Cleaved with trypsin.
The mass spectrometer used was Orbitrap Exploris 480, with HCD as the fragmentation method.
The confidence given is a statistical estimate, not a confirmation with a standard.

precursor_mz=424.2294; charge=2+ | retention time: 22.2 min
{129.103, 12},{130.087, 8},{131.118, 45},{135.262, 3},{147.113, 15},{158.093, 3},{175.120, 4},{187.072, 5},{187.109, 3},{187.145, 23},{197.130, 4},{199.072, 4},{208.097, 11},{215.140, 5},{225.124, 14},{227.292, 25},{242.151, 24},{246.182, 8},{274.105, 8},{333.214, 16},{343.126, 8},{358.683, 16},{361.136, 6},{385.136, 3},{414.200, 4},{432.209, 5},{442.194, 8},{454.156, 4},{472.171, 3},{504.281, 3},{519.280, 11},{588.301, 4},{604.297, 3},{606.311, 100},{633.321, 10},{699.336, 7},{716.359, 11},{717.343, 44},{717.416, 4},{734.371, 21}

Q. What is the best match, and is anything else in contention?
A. LQSGESVK
ID confidence: near certain

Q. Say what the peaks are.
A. [(606.311, "y6+"), (717.343, "y7-NH3+"), (242.151, "b2+"), (734.371, "y7+"), (358.683, "y7-H2O++"), (333.214, "y3+"), (147.113, "y1+"), (225.124, "b2-NH3+"), (129.103, "y1-H2O+"), (519.280, "y5+"), (716.359, "y7-H2O+"), (130.087, "y1-NH3+"), (246.182, "y2+"), (274.105, "int(SGE)"), (361.136, "int(SGES)"), (187.072, "int(GE)"), (588.301, "y6-H2O+"), (187.109, "int(SV)")]

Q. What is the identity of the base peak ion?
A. At m/z 606.311 the ion is y6+, which denotes the last 6 residues (SGESVK), charge 1+.

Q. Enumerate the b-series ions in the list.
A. b2.

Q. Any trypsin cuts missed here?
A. None.

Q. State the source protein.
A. tRNase Z TRZ3, mitochondrial (TRZ3, Q8VYS2), residues 289 to 296; it is shared, with other genes numbering 2.